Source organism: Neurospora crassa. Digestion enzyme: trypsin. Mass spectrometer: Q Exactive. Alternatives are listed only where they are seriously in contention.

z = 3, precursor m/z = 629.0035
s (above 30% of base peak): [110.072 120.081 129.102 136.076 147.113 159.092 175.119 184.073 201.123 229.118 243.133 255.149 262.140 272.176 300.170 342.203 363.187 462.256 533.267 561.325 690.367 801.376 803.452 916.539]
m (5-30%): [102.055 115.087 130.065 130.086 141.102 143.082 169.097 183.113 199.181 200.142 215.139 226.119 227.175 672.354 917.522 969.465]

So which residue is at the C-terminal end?
K, lysine.

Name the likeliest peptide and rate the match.
1. WLIDSEGPALLEVVTDK (prob. 0.99)

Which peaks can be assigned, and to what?
102.06 = E immonium, 129.10 = y(1)-H2O, 130.09 = y(1)-NH3, 141.10 = internal PA-CO, 147.11 = y(1), 159.09 = W immonium, 169.10 = internal PA, 183.11 = internal VT-H2O, 199.18 = internal LI-CO, 201.12 = internal VT, 215.14 = internal LE-CO, 226.12 = internal GPA, 227.18 = internal LI, 229.12 = internal ID, 243.13 = internal LE, 262.14 = y(2), 272.18 = a(2), 300.17 = b(2), 342.20 = internal LID, 363.19 = y(3), 462.26 = y(4), 561.33 = y(5), 672.35 = y(6)-H2O, 690.37 = y(6), 801.38 = b(7), 803.45 = y(7), 916.54 = y(8), 969.47 = b(9)

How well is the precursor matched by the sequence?
That is an error of +0.3 ppm, since the calculated m/z is 629.0033.